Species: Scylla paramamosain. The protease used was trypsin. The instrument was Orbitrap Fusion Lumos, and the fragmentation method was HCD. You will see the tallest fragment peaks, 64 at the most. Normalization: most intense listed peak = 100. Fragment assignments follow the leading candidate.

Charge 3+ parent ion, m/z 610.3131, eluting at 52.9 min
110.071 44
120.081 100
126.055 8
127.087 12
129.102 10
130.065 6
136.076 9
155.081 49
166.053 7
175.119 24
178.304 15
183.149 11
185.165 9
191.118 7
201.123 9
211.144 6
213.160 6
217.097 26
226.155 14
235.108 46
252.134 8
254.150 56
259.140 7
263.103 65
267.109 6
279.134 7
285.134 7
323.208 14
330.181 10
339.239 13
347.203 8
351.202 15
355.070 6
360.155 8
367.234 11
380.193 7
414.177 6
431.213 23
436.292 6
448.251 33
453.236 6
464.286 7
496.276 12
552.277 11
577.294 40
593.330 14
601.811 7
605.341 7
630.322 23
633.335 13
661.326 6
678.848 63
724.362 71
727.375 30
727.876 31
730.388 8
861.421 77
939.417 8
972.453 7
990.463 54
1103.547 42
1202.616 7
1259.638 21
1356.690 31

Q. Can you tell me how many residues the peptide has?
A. It has 16 residues.

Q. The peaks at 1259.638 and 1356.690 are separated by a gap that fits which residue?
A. The peaks are 97.052 apart, matching proline (P) with residue mass 97.053.

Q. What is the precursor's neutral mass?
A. From (m/z − 1.00728) × 3 we get 1827.917 Da.

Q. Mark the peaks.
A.
H immonium	110.071
F immonium	120.081
PG-28 internal	127.087
PG internal	155.081
y1	175.119
LP-28 internal	183.149
VL-28 internal	185.165
LP internal	211.144
VL internal	213.160
a2	235.108
PPG internal	252.134
PGV internal	254.150
y2-17	259.140
b2	263.103
EH internal	267.109
HF internal	285.134
y3-17	330.181
y3	347.203
PPGV internal	351.202
PGVL internal	367.234
LEH internal	380.193
EHF internal	414.177
y7(2+)	431.213
y4	448.251
PPGVL internal	464.286
PGVLE internal	496.276
y9(2+)	552.277
y5	577.294
PPGVLE internal	593.330
y10(2+)	601.811
y11(2+)	630.322
PGVLEH internal	633.335
y12(2+)	678.848
y6	724.362
y13(2+)	727.375
y13(2+) 13C	727.876
y7	861.421
y8-18	972.453
y8	990.463
y9	1103.547
y10	1202.616
y11	1259.638
y12	1356.690

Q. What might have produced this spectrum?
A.
1. FDLPPGVLEHFETATR 99%

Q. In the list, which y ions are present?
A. y1, y3, y4, y5, y6, y7, y8, y9, y10, y11, y12 and y13.

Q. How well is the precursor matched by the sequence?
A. Referenced to the computed m/z of 610.3125, the error is +1.0 ppm.

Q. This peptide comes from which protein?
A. Tyrosinase copper-binding domain-containing protein (O3P69_015072, A0AAW0T4A0), residues 384 to 399; number of other genes with the same peptide: 1.